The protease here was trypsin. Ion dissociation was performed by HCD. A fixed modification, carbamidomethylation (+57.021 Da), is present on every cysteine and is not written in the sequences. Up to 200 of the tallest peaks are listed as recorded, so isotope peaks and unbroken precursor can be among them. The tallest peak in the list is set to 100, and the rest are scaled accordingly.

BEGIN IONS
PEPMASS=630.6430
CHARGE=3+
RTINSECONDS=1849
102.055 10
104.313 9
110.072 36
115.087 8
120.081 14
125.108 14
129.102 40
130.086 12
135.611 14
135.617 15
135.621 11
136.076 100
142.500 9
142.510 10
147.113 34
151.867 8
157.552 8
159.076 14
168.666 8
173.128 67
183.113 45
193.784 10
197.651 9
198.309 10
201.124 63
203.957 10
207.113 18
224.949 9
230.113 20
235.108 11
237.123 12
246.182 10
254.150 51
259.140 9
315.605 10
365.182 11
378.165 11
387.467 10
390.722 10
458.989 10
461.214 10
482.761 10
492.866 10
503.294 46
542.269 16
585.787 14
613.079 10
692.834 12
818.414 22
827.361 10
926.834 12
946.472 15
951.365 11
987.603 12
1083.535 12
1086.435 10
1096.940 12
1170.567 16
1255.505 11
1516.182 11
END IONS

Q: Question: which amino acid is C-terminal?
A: Lysine, K.

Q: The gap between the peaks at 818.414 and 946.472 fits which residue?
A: The residue mass of glutamine (Q) is 128.059, which matches the gap of 128.058.

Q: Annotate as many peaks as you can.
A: 147.113 [y1], 503.294 [y4], 818.414 [y6], 946.472 [y7], 1083.535 [y8], 542.269 [y8^2+], 1170.567 [y9], 585.787 [y9^2+], 692.834 [y11^2+], 201.124 [b2], 129.102 [y1-H2O], 130.086 [y1-NH3], 183.113 [b2-H2O], 254.150 [b3-H2O], 173.128 [a2], 159.076 [int(SA)], 207.113 [int(AY-CO)], 230.113 [int(SAA)], 235.108 [int(AY)], 378.165 [int(YVD)], 102.055 [immonium E], 110.072 [immonium H], 136.076 [immonium Y]

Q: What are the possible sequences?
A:
- LSAAYVDSHQWEAREK - near certain

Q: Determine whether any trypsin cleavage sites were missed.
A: Yes: after R14 (1 in all).

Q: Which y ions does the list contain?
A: y1, y4, y6, y7, y8, y9 and y11.